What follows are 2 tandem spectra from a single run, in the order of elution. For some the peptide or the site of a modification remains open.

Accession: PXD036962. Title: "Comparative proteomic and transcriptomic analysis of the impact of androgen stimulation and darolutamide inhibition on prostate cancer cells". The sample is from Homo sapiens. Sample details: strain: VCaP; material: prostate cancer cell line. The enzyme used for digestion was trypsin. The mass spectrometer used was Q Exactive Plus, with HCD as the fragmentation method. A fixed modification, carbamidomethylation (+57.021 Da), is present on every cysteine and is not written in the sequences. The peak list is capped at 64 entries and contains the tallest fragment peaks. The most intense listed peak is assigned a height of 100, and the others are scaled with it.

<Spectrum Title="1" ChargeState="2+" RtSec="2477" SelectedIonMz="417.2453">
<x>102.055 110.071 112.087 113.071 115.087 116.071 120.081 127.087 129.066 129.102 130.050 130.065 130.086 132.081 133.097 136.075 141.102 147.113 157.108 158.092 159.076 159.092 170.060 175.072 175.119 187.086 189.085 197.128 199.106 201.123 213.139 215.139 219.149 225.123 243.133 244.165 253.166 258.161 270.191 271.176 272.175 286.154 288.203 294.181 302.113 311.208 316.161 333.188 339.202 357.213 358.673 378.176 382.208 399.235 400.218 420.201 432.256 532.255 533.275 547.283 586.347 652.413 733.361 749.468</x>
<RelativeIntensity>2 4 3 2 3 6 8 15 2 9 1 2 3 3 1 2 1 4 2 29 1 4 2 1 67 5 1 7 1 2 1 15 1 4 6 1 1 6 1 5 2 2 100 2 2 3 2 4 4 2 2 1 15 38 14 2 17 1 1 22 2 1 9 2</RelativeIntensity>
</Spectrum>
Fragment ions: none made
Candidate peptides: no peptide assigned
Observed mass: 832.476 Da

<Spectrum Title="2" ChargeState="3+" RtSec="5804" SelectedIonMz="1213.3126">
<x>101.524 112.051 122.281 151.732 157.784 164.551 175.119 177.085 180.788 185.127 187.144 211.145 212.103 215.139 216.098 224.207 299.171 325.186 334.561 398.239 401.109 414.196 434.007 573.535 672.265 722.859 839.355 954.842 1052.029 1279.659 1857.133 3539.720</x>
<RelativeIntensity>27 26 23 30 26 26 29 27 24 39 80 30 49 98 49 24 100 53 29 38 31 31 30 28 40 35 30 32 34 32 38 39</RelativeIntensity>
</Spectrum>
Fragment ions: none made
Candidate peptides: no peptide assigned
Observed mass: 3636.916 Da